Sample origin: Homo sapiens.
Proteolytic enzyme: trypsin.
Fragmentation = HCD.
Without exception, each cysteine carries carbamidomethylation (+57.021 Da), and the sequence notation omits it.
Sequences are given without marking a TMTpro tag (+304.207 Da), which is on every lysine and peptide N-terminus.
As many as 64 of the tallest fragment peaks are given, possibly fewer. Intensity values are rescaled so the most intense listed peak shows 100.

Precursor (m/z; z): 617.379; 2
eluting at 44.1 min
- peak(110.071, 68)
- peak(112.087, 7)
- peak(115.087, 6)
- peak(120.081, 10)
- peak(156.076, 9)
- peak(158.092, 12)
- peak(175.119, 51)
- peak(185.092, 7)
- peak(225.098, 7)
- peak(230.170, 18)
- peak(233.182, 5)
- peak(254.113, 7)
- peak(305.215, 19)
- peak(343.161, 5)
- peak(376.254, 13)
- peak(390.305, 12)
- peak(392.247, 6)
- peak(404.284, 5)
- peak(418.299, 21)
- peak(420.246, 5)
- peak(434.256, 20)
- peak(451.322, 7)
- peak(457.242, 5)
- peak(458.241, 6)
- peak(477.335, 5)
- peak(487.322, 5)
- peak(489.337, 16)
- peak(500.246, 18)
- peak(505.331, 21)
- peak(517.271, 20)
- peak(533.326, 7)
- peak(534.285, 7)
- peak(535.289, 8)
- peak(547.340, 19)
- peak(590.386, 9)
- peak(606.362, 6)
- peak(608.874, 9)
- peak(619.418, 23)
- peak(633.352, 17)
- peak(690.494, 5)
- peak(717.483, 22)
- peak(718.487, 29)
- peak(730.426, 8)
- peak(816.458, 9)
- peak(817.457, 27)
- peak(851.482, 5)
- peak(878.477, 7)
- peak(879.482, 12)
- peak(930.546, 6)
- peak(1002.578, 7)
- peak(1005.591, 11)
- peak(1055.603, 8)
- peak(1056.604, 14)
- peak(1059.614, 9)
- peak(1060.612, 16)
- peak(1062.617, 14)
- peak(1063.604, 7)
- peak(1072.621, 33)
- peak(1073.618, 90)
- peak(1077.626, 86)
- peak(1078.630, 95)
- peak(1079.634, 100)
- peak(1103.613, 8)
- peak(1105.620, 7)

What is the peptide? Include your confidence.
LSLVPSSAR (strong)

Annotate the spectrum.
112.087 (immonium R-NH3), 158.092 (y1-NH3), 175.119 (y1), 305.215 (cleaved tag), 390.305 (a1), 418.299 (b1), 477.335 (a2), 487.322 (b2-H2O), 500.246 (y5-NH3), 505.331 (b2), 517.271 (y5), 717.483 (b4), 816.458 (y8)

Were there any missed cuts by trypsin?
There are none.

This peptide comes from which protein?
FAD synthase (FLAD1, Q8NFF5), residues 220 to 228.

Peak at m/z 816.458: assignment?
The signal at m/z 816.458 corresponds to y8, namely the last 8 residues (SLVPSSAR), charge 1+.

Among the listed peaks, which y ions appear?
y1, y5 and y8.